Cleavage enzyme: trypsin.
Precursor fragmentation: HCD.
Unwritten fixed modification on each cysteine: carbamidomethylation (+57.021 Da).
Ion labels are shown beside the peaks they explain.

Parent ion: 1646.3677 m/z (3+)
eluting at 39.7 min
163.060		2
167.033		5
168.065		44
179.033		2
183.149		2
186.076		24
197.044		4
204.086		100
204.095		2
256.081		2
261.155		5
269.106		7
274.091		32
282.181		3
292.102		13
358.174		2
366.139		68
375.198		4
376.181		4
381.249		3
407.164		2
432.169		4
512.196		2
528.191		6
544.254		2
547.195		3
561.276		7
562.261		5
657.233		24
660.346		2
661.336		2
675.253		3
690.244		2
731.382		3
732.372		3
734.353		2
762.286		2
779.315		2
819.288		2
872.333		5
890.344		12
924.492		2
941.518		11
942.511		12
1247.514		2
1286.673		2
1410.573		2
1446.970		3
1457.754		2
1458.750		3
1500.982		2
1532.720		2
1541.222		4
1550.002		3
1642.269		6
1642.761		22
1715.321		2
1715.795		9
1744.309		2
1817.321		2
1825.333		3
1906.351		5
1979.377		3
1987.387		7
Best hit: unknown
Measured neutral mass: 4936.081 Da